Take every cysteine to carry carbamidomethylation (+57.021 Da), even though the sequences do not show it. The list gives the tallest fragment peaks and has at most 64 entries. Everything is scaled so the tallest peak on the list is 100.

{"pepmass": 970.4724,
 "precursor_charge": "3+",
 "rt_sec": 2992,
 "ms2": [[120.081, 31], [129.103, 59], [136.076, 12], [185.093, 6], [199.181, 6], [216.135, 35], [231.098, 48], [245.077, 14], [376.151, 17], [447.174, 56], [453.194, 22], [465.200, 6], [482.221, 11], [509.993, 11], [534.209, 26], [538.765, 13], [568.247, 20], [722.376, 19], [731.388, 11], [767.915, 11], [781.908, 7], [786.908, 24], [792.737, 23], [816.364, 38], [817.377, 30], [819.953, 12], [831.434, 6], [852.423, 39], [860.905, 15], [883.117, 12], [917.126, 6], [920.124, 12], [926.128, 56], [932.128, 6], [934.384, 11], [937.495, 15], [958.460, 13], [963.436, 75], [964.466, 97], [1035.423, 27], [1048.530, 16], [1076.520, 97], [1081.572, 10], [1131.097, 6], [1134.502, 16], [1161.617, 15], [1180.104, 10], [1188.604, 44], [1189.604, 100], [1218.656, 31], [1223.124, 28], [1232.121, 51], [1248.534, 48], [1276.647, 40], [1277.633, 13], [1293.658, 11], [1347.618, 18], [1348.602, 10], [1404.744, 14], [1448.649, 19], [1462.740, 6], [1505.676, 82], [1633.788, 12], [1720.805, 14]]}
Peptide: (-17.03)-QGARGDTFFIISKGTVNVTREDSPSED
Confidence: 0.99
Theoretical neutral mass: 2908.3839 Da
Bonds covered: 16 of 26
Assigned peaks: 120.081: immonium F, 185.093: SP internal, 216.135: SK internal, 245.077: y2-18, 447.174: y4, 482.221: b9(2+), 534.209: y5, 538.765: b10(2+), 568.247: b6, 722.376: b14-18(2+), 731.388: b14(2+), 781.908: b15(2+), 816.364: b8, 817.377: y15(2+), 831.434: b16(2+), 860.905: y16(2+), 934.384: y8, 963.436: b9, 964.466: p-18(3+), 1035.423: y9, 1048.530: a10, 1076.520: b10, 1131.097: b21(2+), 1134.502: y10, 1161.617: a11, 1180.104: b22-17(2+), 1188.604: b22(2+), 1189.604: b11, 1223.124: b23-18(2+), 1232.121: b23(2+), 1248.534: y11, 1276.647: b12, 1347.618: y12, 1404.744: b13, 1448.649: y13, 1505.676: y14, 1633.788: y15, 1720.805: y16

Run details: The analysed material came from Homo sapiens. Fragmentation = HCD.